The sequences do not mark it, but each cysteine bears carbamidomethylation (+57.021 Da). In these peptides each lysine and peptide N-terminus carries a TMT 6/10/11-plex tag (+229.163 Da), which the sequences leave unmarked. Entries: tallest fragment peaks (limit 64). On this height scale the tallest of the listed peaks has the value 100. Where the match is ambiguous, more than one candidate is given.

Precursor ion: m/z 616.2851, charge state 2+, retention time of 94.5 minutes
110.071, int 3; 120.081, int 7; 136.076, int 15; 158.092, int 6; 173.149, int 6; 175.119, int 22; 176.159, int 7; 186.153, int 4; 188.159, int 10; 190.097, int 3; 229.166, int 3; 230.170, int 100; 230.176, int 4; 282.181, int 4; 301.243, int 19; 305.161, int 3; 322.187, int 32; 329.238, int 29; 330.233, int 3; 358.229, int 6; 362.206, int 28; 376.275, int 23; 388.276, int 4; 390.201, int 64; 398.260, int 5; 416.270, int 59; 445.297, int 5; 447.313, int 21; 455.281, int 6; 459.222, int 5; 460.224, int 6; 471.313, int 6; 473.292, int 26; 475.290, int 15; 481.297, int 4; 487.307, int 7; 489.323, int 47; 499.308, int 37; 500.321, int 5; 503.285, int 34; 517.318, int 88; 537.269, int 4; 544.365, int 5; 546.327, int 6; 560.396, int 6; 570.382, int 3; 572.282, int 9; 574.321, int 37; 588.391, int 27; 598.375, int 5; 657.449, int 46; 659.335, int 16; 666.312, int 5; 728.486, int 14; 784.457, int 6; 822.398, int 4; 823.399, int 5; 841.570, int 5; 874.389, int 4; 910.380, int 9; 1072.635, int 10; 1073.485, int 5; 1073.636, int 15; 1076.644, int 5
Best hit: CFEEDFR
Confidence in the match: probable
Could also be: none in contention
Mods: only the fixed ones | Chemical formula: C51[13C]4H79N12[15N]O17S | Theoretical neutral mass: 1230.5542 Da | Mass error: +1.2 ppm | Intensity explained: 27% | Bond coverage: 5 of 6 | Precursor neutral mass: 1230.556 Da | Order not shown by the fragments: E4-D5
Assigned peaks:
| m/z | ion |
|---|---|
| 120.08 | immonium F |
| 158.09 | y1-NH3 |
| 175.12 | y1 |
| 230.17 | intact tag |
| 305.16 | y2-NH3 |
| 322.19 | y2 |
| 362.21 | a1 |
| 390.20 | b1 |
| 537.27 | b2 |
| 666.31 | b3 |
| 910.38 | b5 |

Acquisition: The sample was taken from Sus scrofa domesticus. Sample conditions: material: lung tissue; tmt mix: control and hydrogen sulfide inhalation lung samples; fraction: fraction 4. The digestion used trypsin. Fragmentation by HCD; spectra measured on Orbitrap Fusion Lumos.